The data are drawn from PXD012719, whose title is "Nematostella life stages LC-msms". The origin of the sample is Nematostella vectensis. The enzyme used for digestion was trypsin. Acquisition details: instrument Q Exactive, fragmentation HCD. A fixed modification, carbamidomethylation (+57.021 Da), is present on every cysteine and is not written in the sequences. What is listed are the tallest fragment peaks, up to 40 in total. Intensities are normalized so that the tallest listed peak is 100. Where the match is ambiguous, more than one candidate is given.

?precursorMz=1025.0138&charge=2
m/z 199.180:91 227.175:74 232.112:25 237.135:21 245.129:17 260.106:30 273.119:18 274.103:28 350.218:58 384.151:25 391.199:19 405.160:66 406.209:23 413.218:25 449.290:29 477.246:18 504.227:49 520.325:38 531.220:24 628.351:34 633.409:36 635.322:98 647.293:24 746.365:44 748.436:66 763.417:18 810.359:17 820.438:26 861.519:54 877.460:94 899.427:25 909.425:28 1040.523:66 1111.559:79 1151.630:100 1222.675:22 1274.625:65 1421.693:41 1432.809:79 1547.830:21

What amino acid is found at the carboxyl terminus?
L/I, that is, leucine or isoleucine.

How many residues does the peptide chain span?
18 residues in total.

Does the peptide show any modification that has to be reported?
The answer is no.

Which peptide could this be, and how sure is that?
LLEGSQFYAYGGKPFCVL, probability 0.99

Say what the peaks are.
y3: 391.199
y5: 635.322
y6: 763.417
y7: 820.438
y8: 877.460
y9: 1040.523
y10: 1111.559
y11: 1274.625
y12: 1421.693
b2: 227.175
a2: 199.180
internal GSQ: 273.119
internal EGS: 274.103
internal PFC: 405.160
internal YGGK: 406.209
internal PFCV: 504.227

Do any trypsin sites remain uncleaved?
Zero missed sites.

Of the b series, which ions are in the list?
b2.